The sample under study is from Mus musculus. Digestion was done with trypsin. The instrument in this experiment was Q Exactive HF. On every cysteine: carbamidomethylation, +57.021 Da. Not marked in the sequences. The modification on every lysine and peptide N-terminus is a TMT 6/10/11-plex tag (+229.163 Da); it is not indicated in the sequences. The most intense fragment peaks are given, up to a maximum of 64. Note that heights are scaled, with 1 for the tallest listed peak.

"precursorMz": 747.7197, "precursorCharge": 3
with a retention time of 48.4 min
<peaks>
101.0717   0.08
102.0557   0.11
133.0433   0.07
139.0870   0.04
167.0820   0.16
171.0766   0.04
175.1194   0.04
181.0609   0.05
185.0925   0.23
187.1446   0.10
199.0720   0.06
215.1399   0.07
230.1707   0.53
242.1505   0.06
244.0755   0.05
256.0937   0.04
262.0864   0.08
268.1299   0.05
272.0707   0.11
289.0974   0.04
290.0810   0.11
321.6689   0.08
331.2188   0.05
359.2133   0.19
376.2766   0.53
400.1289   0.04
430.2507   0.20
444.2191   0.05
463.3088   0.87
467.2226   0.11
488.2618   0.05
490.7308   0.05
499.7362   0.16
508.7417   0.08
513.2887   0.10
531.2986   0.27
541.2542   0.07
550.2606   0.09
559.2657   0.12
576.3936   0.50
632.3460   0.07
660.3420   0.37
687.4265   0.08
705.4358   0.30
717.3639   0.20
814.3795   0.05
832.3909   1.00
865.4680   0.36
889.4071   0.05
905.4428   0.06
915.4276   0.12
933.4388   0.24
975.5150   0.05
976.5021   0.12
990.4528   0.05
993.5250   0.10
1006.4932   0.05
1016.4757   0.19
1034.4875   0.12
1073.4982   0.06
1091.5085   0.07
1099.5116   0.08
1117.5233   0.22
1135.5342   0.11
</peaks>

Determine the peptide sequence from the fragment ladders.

With a charge of 3+, the precursor at m/z 747.7197 amounts to 2240.137 Da as a neutral molecule.

y ions: C-terminus first, starting mass water plus a proton (19.018):
y1 376.2766: +357.2588 = K(+229.16)
y2 463.3088: +87.0322 = S
y3 576.3936: +113.0848 = L/I
y4 705.4358: +129.0422 = E
y5 865.4680: +160.0322 = C(+57.02)
y6 993.5250: +128.0570 = Q
MH+ exceeds the last y ion by 1247.62, corresponding to an unresolved gap

b series, N-terminal end first, starting from the mass of a proton (1.007):
b1 359.2133: +358.2060 = E with the terminal +229.16
b2 430.2507: +71.0374 = A
b3 531.2986: +101.0479 = T
b4 660.3420: +129.0434 = E
b5 717.3639: +57.0219 = G
b6 832.3909: +115.0270 = D
b7 933.4388: +101.0479 = T
b8 1034.4875: +101.0487 = T
b9 1135.5342: +101.0467 = T

Between the cleavages of b 1135.5342 and y 993.5250, by the precursor mass: 113.09 = L/I

The peptide that matches is EATEGDTTTLQCELSK, with a calculated mass of 2240.125 Da. The masses do not tell L from I, so that choice is not read from the ladders.

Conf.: 0.99
Assignments:
* 376.2766 = y1
* 463.3088 = y2
* 576.3936 = y3
* 705.4358 = y4
* 865.4680 = y5
* 993.5250 = y6
* 359.2133 = b1
* 430.2507 = b2
* 531.2986 = b3
* 660.3420 = b4
* 717.3639 = b5
* 832.3909 = b6
* 933.4388 = b7
* 1034.4875 = b8
* 1135.5342 = b9
* 687.4265 = y4-18
* 975.5150 = y6-18
* 976.5021 = y6-17
* 488.2618 = y6-18(2+)
* 513.2887 = b3-18
* 814.3795 = b6-18
* 915.4276 = b7-18
* 1016.4757 = b8-18
* 1117.5233 = b9-18
* 331.2188 = a1
* 632.3460 = a4
* 905.4428 = a7
* 1006.4932 = a8
* 187.1446 = internal TL-28
* 215.1399 = internal TL
* 242.1505 = internal LQ
* 262.0864 = internal CE-28
* 272.0707 = internal CE-18
* 289.0974 = internal QC
* 290.0810 = internal CE
* 101.0717 = imm Q
* 102.0557 = imm E
* 133.0433 = imm C(cam)
* 230.1707 = whole tag